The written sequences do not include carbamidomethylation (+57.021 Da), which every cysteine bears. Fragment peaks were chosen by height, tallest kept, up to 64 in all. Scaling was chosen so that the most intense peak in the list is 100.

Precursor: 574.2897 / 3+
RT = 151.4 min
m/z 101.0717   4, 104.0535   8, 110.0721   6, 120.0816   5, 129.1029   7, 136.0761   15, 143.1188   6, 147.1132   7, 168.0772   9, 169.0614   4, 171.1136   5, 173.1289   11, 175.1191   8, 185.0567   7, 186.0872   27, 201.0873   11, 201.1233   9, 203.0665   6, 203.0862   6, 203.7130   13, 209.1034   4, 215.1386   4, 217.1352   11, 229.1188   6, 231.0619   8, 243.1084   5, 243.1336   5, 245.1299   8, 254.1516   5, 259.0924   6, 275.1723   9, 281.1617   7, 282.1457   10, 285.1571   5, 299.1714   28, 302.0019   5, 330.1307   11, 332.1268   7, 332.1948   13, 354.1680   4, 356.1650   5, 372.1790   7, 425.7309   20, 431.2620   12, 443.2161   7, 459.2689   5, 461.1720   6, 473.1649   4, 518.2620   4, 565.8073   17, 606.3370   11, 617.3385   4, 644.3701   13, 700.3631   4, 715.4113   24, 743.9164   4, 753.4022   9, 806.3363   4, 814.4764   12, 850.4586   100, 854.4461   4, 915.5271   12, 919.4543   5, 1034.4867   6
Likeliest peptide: DDGGQYGITVANVVGQK, 0.99
Precursor mass error: +2.6 ppm; Share of listed intensity explained: 25%; Bond coverage: 10 of 16; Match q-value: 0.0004; Source protein: Titin (TTN, Q8WZ42); Protein's organism: Homo sapiens; Residues the ladder does not order: G3-Q5, Y6-I8, N12-V13
Peak labels:
m/z 101.0717   4 "imm. Q", 104.0535   8 "none", 110.0721   6 "none", 120.0816   5 "none", 129.1029   7 "y1-H2O", 136.0761   15 "imm. Y", 143.1188   6 "none", 147.1132   7 "y1", 168.0772   9 "none", 169.0614   4 "none", 171.1136   5 "none", 173.1289   11 "none", 175.1191   8 "none", 185.0567   7 "none", 186.0872   27 "none", 201.0873   11 "none", 201.1233   9 "none", 203.0665   6 "a2", 203.0862   6 "none", 203.7130   13 "none", 209.1034   4 "none", 215.1386   4 "none", 217.1352   11 "none", 229.1188   6 "none", 231.0619   8 "b2", 243.1084   5 "internal GGQ", 243.1336   5 "none", 245.1299   8 "none", 254.1516   5 "none", 259.0924   6 "none", 275.1723   9 "y2", 281.1617   7 "none", 282.1457   10 "none", 285.1571   5 "internal VAN", 299.1714   28 "none", 302.0019   5 "none", 330.1307   11 "none", 332.1268   7 "none", 332.1948   13 "y3", 354.1680   4 "none", 356.1650   5 "none", 372.1790   7 "none", 425.7309   20 "none", 431.2620   12 "y4", 443.2161   7 "none", 459.2689   5 "none", 461.1720   6 "none", 473.1649   4 "b5", 518.2620   4 "none", 565.8073   17 "none", 606.3370   11 "none", 617.3385   4 "none", 644.3701   13 "y6", 700.3631   4 "none", 715.4113   24 "y7", 743.9164   4 "none", 753.4022   9 "none", 806.3363   4 "b8", 814.4764   12 "y8", 850.4586   100 "none", 854.4461   4 "none", 915.5271   12 "y9", 919.4543   5 "none", 1034.4867   6 "none"

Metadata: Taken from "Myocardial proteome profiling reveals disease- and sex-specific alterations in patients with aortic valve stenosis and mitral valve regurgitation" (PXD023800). The biological source of the sample is Homo sapiens. Left ventricular myocardial biopsies from patients with aortic valve stenosis, mitral valve regurgitation and healthy donor hearts were profiled by label-free proteomics to find disease- and sex-specific protein changes. Individual samples were measured on an Orbitrap Fusion, and a pooled reference peptide mix from all groups was measured on a Q Exactive HF-X. Protein digestion was performed with trypsin. The experiment used HCD for fragmentation.